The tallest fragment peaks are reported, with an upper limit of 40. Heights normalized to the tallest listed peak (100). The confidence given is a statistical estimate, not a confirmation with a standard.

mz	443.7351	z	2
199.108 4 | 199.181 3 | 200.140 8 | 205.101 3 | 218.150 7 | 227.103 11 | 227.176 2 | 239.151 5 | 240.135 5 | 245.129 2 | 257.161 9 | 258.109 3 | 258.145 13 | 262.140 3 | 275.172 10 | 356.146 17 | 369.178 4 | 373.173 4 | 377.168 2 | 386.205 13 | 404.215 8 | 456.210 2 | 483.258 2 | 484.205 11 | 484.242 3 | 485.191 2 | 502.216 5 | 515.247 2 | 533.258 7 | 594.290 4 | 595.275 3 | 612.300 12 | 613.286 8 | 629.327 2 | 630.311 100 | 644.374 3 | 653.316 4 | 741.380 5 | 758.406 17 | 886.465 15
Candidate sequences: {"GAKPEEQK": 0.99}
PTMs: none
Molecular formula: C37H63N11O14
Monoisotopic mass: 885.4556 Da
Error: +0.1 ppm
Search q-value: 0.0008
Protein match: Nucleoporin NSP1 (NSP1, P14907)
Protein positions: 572-579
Protein's organism: Saccharomyces cerevisiae
Neutral mass: 885.456 Da
Termini: one end was not made by the enzyme
Order not shown by the fragments: G1-A2, Q7-K8
Annotation: 199.108 is internal PE-CO | 200.140 is internal AK | 227.103 is internal PE | 239.151 is b3-H2O | 240.135 is b3-NH3 | 257.161 is b3 | 258.109 is internal EQ | 258.145 is y2-NH3 | 275.172 is y2 | 356.146 is internal PEE | 386.205 is y3-H2O | 404.215 is y3 | 483.258 is b5 | 484.205 is internal PEEQ | 484.242 is internal KPEE | 515.247 is y4-H2O | 533.258 is y4 | 594.290 is b6-H2O | 595.275 is b6-NH3 | 612.300 is b6 | 613.286 is y5-NH3 | 630.311 is y5 | 741.380 is y6-NH3 | 758.406 is y6 | 886.465 is precursor

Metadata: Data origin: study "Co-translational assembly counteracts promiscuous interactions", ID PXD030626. Organism of origin: Saccharomyces cerevisiae. Experimental condition: material: affinity pull-down eluate. The sample was digested using trypsin. Instrument for these spectra: Orbitrap Fusion Lumos. The peak lists were processed by MaxQuant, which moves fragments of known charge to their 1+ m/z.